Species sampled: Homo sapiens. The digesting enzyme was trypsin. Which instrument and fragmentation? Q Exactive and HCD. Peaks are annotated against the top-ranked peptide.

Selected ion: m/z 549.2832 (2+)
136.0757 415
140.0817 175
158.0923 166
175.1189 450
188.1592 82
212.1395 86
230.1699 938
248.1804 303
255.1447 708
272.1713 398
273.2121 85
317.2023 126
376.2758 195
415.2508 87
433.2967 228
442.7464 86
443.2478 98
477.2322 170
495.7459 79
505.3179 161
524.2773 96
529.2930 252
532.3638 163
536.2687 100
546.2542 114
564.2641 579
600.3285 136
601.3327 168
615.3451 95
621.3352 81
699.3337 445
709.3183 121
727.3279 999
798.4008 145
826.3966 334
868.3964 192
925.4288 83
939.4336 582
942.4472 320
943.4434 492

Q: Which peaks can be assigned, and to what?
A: {"y1": 175.1189, "y2": 272.1713, "y5": 621.3352, "b1": 317.2023, "b2": 477.2322, "b3": 564.2641, "b4": 727.3279, "b5": 826.3966, "y1-NH3": 158.0923, "y2-NH3": 255.1447, "b3-H2O": 546.2542, "b4-H2O": 709.3183, "a3": 536.2687, "a4": 699.3337, "a5": 798.4008, "immonium Y": 136.0757, "intact tag": 230.1699}

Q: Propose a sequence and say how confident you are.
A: [+229.1629]-SC[+57.0215]SYVPR
Confidence in the match: 99%
Other candidates: none

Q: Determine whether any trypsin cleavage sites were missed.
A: Zero.